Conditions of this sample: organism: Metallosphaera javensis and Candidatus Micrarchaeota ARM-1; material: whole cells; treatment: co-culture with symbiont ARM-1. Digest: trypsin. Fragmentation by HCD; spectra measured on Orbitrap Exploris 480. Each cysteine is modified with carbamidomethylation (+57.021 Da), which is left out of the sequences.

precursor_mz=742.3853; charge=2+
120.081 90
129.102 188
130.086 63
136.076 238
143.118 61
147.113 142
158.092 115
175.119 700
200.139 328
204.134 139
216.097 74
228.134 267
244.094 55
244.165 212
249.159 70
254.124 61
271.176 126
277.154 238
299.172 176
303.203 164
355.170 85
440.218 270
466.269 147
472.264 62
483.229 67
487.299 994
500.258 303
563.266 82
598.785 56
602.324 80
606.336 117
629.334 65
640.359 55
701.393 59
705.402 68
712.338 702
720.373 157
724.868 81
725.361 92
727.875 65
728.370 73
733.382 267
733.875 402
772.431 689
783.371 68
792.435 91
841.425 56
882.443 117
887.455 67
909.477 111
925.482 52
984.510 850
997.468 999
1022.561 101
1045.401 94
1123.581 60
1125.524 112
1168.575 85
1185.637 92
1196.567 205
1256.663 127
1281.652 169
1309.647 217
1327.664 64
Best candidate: GATNRPDAVDQALR (confident, 99%)
Modifications: none
Theoretical neutral mass: 1482.7539 Da
Intensity explained: 63%
Backbone bonds with an ion: 9 of 13
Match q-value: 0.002
Observed mass: 1482.756 Da
Fragment assignments: 175.119: y(1)+, 487.299: y(4)+, 602.324: y(5)+, 701.393: y(6)+, 772.431: y(7)+, 887.455: y(8)+, 984.510: y(9)+, 500.258: b(5)+, 712.338: b(7)+, 783.371: b(8)+, 882.443: b(9)+, 997.468: b(10)+, 1125.524: b(11)+, 563.266: b(11)++, 1196.567: b(12)+, 598.785: b(12)++, 1309.647: b(13)+, 158.092: y(1)-NH3+, 271.176: y(2)-NH3+, 1123.581: y(10)-NH3+, 483.229: b(5)-NH3+, 472.264: a(5)+, 1168.575: a(12)+, 1281.652: a(13)+, 733.382: parent-H2O++, 733.875: parent-NH3++, 216.097: int(TN), 244.094: int(DQ)